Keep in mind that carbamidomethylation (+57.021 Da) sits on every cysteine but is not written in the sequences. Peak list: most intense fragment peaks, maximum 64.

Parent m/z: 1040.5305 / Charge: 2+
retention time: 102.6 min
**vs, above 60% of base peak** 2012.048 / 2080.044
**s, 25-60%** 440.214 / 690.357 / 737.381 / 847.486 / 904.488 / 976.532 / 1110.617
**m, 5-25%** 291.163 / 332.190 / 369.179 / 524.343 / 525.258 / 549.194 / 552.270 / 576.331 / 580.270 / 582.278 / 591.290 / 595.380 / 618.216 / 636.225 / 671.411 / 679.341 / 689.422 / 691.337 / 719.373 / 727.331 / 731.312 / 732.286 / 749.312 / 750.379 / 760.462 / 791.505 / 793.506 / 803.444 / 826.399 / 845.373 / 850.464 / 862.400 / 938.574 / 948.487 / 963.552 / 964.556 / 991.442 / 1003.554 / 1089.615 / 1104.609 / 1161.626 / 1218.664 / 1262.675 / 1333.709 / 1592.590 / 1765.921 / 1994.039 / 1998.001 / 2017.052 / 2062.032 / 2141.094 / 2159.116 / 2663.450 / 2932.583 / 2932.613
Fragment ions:
291.163: y3
576.331: y6
689.422: y7
760.462: y8
847.486: y9
976.532: y10
1089.615: y11
1218.664: y12
1765.921: y17
549.194: b5
636.225: b6
749.312: b7
862.400: b8
991.442: b9
671.411: y7-H2O
618.216: b6-H2O
731.312: b7-H2O
732.286: b7-NH3
845.373: b8-NH3
2080.044: parent
Possible identities:
#1 NAESM(+15.99)SLLEIESAIATLGSK | 0.99
Molecular formula: C87H150N22O34S; Theoretical neutral mass: 2079.0406 Da; Precursor error: +2.8 ppm; Matched intensity: 36%; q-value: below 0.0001; From protein: Probable dihydrolipoyllysine-residue succinyltransferase component of 2-oxoglutarate dehydrogenase complex, mitochondrial (kgd2, O94681); Position in protein: 334-353; Neutral mass: 2079.046 Da

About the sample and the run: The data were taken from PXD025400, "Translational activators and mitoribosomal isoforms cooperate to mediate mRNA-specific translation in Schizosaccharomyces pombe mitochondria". The sample analysed here came from Schizosaccharomyces pombe 927. Sample details: material: mitochondria; extract: anti-cMyc immunoprecipitate. The digesting enzyme was trypsin. For these measurements the instrument was timsTOF Pro.